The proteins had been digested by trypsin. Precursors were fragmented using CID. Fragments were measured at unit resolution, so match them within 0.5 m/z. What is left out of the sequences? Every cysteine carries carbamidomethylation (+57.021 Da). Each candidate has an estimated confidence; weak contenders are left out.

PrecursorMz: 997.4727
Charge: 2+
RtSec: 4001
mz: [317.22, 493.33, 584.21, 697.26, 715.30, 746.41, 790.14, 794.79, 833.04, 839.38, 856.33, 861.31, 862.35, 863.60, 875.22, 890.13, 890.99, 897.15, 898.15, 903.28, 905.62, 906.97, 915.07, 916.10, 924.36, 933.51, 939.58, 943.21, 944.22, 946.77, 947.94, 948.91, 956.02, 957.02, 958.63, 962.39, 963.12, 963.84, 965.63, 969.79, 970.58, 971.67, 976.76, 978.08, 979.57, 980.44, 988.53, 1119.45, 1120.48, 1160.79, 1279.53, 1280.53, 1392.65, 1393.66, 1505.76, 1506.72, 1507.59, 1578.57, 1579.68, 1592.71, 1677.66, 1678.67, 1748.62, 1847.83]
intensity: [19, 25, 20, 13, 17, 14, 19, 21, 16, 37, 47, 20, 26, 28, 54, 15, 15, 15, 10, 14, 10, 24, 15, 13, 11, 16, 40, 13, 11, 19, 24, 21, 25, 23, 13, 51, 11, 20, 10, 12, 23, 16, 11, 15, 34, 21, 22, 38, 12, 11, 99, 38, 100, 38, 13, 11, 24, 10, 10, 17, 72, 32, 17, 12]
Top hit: AGCLSILCEDEMQAVAVK (confidence 0.99)
Modified residues: only the fixed ones; Chemical formula: C82H140N22O29S3; Precursor mass error: -0.5 ppm; Backbone bonds with an ion: 13 of 17; Neutral mass: 1992.931 Da; Order taken from the database: C3-L4, E9-E11, M12-Q13
Fragment matches:
ion	m/z
y3	317.22
b6-H2O	584.21
b7-H2O or y12++	697.26
b7	715.30
y7	746.41
b8	875.22
y16++	933.51
y17++	962.39
precursor-H2O++	988.53
y10	1119.45
y10 13C	1120.48
y11	1279.53
y11 13C	1280.53
y12	1392.65
y12 13C	1393.66
y13	1505.76
y13 13C	1506.72
b13	1507.59
b14	1578.57
b14 13C	1579.68
y14	1592.71
b15	1677.66
b15 13C	1678.67
b16	1748.62
b17	1847.83